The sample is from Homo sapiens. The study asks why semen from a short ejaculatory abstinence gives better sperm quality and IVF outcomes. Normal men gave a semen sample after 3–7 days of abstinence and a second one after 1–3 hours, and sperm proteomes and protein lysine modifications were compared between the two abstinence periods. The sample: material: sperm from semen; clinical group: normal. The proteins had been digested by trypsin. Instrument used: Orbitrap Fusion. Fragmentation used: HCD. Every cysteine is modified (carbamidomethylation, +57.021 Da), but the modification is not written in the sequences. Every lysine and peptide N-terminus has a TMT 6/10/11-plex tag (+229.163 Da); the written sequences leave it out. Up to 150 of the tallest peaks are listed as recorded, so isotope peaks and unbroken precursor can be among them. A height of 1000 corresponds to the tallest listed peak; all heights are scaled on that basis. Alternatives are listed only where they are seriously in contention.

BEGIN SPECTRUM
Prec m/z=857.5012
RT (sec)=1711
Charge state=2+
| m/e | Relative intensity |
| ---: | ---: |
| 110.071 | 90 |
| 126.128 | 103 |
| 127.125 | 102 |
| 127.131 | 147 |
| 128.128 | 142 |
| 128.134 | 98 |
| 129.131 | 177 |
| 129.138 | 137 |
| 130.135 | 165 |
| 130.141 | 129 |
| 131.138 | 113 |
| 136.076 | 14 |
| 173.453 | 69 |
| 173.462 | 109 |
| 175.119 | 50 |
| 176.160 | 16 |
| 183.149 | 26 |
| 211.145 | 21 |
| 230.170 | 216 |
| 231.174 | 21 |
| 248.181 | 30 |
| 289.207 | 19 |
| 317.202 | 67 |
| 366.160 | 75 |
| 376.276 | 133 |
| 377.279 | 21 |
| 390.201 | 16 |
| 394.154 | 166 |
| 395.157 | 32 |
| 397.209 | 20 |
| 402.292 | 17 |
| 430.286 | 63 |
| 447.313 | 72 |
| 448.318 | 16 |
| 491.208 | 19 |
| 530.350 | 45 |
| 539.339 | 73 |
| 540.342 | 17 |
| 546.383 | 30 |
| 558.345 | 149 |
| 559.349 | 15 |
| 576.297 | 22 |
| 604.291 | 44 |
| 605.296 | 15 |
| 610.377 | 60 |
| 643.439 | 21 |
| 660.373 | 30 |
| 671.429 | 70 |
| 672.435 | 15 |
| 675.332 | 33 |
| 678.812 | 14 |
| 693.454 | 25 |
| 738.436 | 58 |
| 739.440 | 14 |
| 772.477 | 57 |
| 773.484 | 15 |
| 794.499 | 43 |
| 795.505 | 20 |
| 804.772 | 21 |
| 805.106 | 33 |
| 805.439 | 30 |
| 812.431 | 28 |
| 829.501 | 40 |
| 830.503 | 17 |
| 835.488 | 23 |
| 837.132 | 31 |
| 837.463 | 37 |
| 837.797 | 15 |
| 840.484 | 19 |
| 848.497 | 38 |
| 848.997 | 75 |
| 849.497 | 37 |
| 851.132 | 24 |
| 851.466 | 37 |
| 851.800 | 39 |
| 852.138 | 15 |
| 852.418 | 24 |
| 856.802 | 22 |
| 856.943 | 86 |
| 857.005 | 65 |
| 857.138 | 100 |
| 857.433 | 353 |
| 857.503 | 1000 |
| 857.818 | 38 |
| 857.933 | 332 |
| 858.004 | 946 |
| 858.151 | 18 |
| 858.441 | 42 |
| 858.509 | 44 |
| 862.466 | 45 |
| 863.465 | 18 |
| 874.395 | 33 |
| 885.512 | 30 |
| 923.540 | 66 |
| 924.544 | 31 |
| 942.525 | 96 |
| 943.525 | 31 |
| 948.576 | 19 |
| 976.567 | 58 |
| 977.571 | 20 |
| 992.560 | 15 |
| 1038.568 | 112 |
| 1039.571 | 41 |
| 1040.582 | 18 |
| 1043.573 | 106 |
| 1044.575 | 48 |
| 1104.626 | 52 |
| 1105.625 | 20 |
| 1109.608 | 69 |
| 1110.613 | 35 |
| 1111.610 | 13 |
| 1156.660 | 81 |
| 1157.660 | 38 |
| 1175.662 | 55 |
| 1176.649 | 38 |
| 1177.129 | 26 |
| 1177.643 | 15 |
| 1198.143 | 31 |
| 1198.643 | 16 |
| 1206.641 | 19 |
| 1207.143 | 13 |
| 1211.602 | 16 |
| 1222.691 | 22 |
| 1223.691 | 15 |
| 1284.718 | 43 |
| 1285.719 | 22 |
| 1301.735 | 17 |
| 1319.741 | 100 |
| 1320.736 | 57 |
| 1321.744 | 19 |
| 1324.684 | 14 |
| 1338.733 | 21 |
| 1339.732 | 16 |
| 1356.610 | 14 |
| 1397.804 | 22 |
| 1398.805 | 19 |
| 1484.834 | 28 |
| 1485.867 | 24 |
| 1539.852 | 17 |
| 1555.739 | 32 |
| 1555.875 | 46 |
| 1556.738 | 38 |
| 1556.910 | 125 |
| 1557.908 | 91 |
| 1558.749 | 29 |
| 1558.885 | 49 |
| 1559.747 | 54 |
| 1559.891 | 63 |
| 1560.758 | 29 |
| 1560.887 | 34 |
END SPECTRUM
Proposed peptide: SLQLTGFQAYK, probability 99%
Mods: only the fixed ones
Elemental formula: C74[13C]8H130N16[15N]2O21
Precursor mass error: +0.7 ppm
Explained intensity: 57%
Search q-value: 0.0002
From protein: Vacuolar protein sorting-associated protein 11 homolog (VPS11, Q9H270)
Neutral mass: 1712.988 Da
Order taken from the database: none
Peak annotations:
- 126.128: reporter ion
- 127.125: reporter ion
- 127.131: reporter ion
- 128.128: reporter ion
- 128.134: reporter ion
- 129.131: reporter ion
- 129.138: reporter ion
- 130.135: reporter ion
- 130.141: reporter ion
- 131.138: reporter ion
- 136.076: imm. Y
- 230.170: whole tag
- 231.174: whole tag isotope
- 289.207: a1
- 317.202: b1
- 376.276: y1
- 377.279: y1 isotope
- 402.292: a2
- 430.286: b2
- 530.350: a3
- 539.339: y2
- 540.342: y2 isotope
- 558.345: b3
- 559.349: b3 isotope
- 610.377: y3
- 643.439: a4
- 671.429: b4
- 672.435: b4 isotope
- 738.436: y4
- 739.440: y4 isotope
- 772.477: b5
- 773.484: b5 isotope
- 829.501: b6
- 830.503: b6 isotope
- 848.497: prec-H2O++
- 848.997: prec-H2O++ isotope
- 849.497: prec-H2O++ 2nd isotope
- 857.503: prec++
- 858.004: prec++ isotope
- 858.509: prec++ 2nd isotope
- 885.512: y5
- 942.525: y6
- 943.525: y6 isotope
- 948.576: a7
- 976.567: b7
- 977.571: b7 isotope
- 1043.573: y7
- 1044.575: y7 isotope
- 1104.626: b8
- 1105.625: b8 isotope
- 1156.660: y8
- 1157.660: y8 isotope
- 1175.662: b9
- 1284.718: y9
- 1285.719: y9 isotope
- 1338.733: b10
- 1339.732: b10 isotope
- 1397.804: y10
- 1398.805: y10 isotope